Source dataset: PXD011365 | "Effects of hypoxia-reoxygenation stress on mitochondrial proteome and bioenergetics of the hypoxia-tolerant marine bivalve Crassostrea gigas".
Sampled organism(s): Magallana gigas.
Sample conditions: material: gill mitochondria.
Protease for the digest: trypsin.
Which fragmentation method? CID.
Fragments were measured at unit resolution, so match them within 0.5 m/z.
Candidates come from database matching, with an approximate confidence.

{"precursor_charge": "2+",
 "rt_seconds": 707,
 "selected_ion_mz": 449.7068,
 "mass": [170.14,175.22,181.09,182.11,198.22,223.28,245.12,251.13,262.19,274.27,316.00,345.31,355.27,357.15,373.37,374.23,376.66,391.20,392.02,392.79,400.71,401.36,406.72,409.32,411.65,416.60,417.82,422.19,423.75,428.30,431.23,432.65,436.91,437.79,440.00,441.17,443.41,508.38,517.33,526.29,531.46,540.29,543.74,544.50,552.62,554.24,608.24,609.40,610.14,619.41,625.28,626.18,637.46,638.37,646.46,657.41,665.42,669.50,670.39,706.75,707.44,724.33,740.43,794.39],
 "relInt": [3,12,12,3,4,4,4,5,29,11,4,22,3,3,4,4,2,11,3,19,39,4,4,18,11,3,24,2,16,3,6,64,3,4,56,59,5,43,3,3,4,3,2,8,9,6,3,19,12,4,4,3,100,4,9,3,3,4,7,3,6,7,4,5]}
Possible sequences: {"NM[Oxidation]EYAVR": "very high"}
Molecular formula: C37H59N11O13S; Precursor mass error: -2.7 ppm; Matched intensity: 47%; Observed mass: 897.399 Da; Order taken from the database: none
Peak labels:
y1+	175.22
y2+	274.27
y3+	345.31
y4+	508.38
y5+	637.46
y6++	392.79
b2+	262.19
b3+	391.20
b4+	554.24
b5+	625.28
b6+	724.33
y5-H2O+	619.41
b2-NH3+	245.12
b3-NH3+	374.23
b5-NH3+	608.24
b6-NH3+	707.44
a4+	526.29
prec-H2O++	441.17
b3+ isotope	392.02
y5+ isotope	638.37